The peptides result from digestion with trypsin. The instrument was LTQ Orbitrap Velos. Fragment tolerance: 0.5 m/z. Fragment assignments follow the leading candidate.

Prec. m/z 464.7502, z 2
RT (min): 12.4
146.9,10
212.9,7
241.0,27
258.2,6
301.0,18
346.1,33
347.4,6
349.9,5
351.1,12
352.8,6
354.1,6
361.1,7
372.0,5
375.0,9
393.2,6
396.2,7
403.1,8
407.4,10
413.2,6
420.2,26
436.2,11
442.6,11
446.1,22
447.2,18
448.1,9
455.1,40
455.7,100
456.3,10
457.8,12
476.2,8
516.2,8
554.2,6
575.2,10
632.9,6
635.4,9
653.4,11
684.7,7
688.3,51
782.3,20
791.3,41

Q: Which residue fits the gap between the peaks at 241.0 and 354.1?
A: The observed gap, 113.1, agrees with the residue mass of leucine or isoleucine (L/I), 113.1.

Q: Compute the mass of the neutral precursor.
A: It is 927.486 Da, since (m/z − 1.00728) × 2 gives that value.

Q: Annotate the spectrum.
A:
  146.9 y1+
  212.9 a2+
  241.0 b2+
  258.2 y2-H2O+
  354.1 b3+
  375.0 y3+
  396.2 y7++
  455.7 p-H2O++
  476.2 y4+
  554.2 b5+
  575.2 y5+
  653.4 b6+
  688.3 y6+
  782.3 b7+
  791.3 y7+

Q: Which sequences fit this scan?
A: HCLVTVEK
Est. probability: 0.99

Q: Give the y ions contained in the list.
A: y1, y3, y4, y5, y6 and y7.

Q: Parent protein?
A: Vitamin K-dependent protein S (PROS1, P07225), residues 474 to 481.